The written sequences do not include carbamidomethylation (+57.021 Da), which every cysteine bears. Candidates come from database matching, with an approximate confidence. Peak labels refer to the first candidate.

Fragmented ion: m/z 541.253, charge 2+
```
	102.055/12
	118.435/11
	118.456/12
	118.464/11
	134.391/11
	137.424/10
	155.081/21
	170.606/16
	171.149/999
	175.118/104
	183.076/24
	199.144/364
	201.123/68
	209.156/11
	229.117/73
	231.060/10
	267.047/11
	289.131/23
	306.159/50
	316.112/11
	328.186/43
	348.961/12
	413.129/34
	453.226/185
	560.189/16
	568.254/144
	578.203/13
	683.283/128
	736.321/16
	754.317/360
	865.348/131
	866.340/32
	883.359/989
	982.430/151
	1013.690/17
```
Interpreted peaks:
| m/z | ion |
|---|---|
| 175.12 | y1 +R |
| 306.16 | y2 +M |
| 453.23 | y3 +F |
| 568.25 | y4 +D |
| 683.28 | y5 +D |
| 754.32 | y6 +A |
| 883.36 | y7 +E |
| 982.43 | y8 +V |
| 199.14 | b2 +VV |
| 328.19 | b3 +E |
| 289.13 | y2-NH3 |
| 865.35 | y7-H2O |
| 866.34 | y7-NH3 |
| 171.15 | a2 |
| 201.12 | internal VE-CO |
| 229.12 | internal VE |
| 231.06 | internal DD |
| 316.11 | internal EAD |
| 102.06 | imm(E) |
Ranked matches:
* VVEADDFMR	99%
Elemental formula: C46H72N12O16S
Monoisotopic mass: 1080.4910 Da
Share of listed intensity explained: 94%
From protein: glycerate dehydrogenase (AXG93_3384s1960, A0A176WGK2)
Organism: Marchantia polymorpha
Neutral mass: 1080.491 Da

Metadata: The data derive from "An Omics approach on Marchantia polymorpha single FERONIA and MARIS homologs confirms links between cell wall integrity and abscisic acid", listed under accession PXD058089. Source species: Marchantia polymorpha. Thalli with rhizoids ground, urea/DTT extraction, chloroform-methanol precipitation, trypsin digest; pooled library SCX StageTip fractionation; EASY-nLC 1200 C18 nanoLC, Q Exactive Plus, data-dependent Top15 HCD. The sample: run type: fraction series; material: thallus with rhizoids; pooled conditions: Tak-1, Tak-2, Mpfer-1, Mpmri-1; extract: strong cation exchange fractionation; fraction: SCX fraction 6. Proteolysis was carried out with trypsin. The spectra come from Q Exactive Plus, and fragmentation was by HCD.